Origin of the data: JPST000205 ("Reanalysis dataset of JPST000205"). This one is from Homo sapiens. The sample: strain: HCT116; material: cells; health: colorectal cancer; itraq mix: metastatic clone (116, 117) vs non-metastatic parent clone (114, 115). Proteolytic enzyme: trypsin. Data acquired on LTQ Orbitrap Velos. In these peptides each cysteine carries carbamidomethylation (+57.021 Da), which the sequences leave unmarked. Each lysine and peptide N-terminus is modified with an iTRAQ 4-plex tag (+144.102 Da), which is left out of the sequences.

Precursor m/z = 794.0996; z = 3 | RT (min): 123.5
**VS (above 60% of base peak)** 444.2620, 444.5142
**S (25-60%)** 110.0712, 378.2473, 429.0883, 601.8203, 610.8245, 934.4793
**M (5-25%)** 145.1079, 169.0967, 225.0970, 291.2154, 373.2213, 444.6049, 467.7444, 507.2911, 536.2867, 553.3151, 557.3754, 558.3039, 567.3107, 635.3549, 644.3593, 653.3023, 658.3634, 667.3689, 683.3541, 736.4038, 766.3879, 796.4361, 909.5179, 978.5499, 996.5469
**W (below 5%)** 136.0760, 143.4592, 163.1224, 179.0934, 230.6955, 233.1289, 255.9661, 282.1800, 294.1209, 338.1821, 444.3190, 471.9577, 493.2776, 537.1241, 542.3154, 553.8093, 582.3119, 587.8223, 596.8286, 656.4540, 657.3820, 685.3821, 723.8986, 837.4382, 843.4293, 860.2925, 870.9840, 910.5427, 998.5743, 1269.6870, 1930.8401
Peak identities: 291.2154 [y1 +K], 378.2473 [y2 +S], 493.2776 [y3 +D], 653.3023 [y4 +C], 766.3879 [y5 +L], 837.4382 [y6 +A], 934.4793 [y7 +P], 467.7444 [y7++], 373.2213 [b2 +LD], 536.2867 [b3 +Y], 683.3541 [b4 +F], 796.4361 [b5 +L], 909.5179 [b6 +L], 996.5469 [b7 +S], 567.3107 [b8++ +H], 610.8245 [b9++ +S], 667.3689 [b10++ +L], 723.8986 [b11++ +L], 978.5499 [b7-H2O], 558.3039 [b8-H2O++], 601.8203 [b9-H2O++], 658.3634 [b10-H2O++], 169.0967 [internal PA], 225.0970 [internal SH], 282.1800 [internal LPA], 338.1821 [internal LSH], 110.0712 [imm. H], 136.0760 [imm. Y], 145.1079 [cleaved tag]
Peptide: LDYFLLSHSLLPALCDSK - very strong, 99%
Chemical formula: C104[13C]6H174N24[15N]2O30S | Error: +0.7 ppm | Bonds covered: 16 of 17 | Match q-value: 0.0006 | Protein match: DNA repair nuclease/redox regulator APEX1 (APEX1, P27695) | Location: 282-299 | Organism: Homo sapiens | Precursor neutral mass: 2379.277 Da